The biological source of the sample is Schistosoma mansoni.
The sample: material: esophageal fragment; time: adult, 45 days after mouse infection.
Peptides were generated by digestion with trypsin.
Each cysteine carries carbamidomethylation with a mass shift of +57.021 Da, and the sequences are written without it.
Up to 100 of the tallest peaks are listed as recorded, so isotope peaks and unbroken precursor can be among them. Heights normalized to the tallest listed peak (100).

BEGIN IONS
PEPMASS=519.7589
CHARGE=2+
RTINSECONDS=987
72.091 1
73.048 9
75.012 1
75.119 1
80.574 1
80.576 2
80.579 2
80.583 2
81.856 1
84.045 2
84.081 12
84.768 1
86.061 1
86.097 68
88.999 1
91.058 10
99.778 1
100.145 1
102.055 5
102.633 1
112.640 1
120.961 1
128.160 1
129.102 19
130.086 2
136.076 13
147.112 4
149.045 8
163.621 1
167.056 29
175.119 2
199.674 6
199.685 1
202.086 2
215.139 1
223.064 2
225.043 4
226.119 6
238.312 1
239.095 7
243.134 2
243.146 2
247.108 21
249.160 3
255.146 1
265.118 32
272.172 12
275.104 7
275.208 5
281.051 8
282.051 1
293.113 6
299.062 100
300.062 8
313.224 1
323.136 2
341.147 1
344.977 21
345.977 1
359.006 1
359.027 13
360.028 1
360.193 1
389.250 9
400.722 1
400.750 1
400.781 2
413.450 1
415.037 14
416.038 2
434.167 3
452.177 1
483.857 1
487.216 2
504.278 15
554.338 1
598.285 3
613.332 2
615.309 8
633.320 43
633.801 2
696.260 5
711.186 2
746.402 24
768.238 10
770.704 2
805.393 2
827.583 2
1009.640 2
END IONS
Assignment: EYIEDNKK (prob. 99%)
Modified residues: none
Formula: C45H71N11O17
Calculated mass: 1037.5029 Da
Precursor error: +0.3 ppm
Share of listed intensity explained: 43%
Backbone bonds with an ion: 6 of 7
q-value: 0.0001
Precursor neutral mass: 1037.503 Da
Residues the ladder does not order: E1-Y2
Fragment ions: L/I immonium (86.097), y5 (633.320), a2 (265.118), y6 (746.402), y1-H2O (129.102), y4 (504.278), Y immonium (136.076), K-NH3 immonium (84.081), y3 (389.250), y5-H2O (615.309), b2-H2O (275.104), b2 (293.113), a1 (102.055), y2 (275.208), y1 (147.112), EDNK internal (487.216), y1-NH3 (130.086), E-H2O immonium (84.045)